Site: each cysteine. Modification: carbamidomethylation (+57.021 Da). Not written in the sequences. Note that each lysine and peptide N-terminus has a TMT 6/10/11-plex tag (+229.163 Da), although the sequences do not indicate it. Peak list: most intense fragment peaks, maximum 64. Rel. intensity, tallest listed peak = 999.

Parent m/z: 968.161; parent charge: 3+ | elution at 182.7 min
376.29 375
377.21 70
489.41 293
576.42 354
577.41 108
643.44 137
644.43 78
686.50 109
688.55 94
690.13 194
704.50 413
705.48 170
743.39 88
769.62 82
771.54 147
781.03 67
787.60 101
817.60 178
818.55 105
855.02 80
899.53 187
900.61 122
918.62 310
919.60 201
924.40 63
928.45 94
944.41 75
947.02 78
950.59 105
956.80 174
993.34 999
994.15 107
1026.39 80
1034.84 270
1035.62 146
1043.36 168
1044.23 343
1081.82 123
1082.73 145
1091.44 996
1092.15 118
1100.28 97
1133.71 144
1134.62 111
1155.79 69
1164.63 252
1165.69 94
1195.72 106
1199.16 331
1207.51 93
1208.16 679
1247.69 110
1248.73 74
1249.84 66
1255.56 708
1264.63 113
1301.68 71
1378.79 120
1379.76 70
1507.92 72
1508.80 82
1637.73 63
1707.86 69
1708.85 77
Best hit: DNLAQQSFN[+0.9840]MEQANYTIQSLK [uncertain]; DNLAQQSFNMEQ[+0.9840]ANYTIQSLK [outside chance]; DNLAQQ[+0.9840]SFNMEQANYTIQSLK [outside chance]
The site of the modification is ambiguous.
Protein match: Charged multivesicular body protein 5 (CHMP5, Q9NZZ3); Location: 80-100; Taxon: Homo sapiens; Observed mass: 2901.461 Da
Peak annotations (first sequence): {"993.34": "b15^2", "704.50": "y4", "376.29": "y1", "576.42": "y3", "918.62": "y6", "489.41": "y2", "919.60": "y6 isotope", "899.53": "b6", "817.60": "y5", "705.48": "y4 isotope", "1043.36": "b16^2", "771.54": "b5", "1133.71": "b8", "643.44": "b4", "1081.82": "y7", "1134.62": "b8 isotope", "686.50": "y4-H2O", "577.41": "y3 isotope", "1195.72": "y8", "818.55": "y5 isotope", "1100.28": "b17^2", "1207.51": "b19^2", "1508.80": "b11", "1708.85": "b13 isotope", "377.21": "y1 isotope", "1707.86": "b13"}

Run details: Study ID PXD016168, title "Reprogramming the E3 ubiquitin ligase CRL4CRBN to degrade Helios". The biological material was derived from Homo sapiens. The sample: run type: fraction series; strain: Jurkat; material: cells; health: T-cell acute lymphoblastic leukemia cell line; time: 4 hours; tmt channels: vehicle (DMSO) x3, ALV1 1 µM, ALV2 1 µM; fraction: 15. The proteins underwent trypsin digestion. How were the spectra acquired? On Orbitrap Fusion Lumos, using CID. Low-resolution MS/MS; allow 0.5 m/z on fragment masses.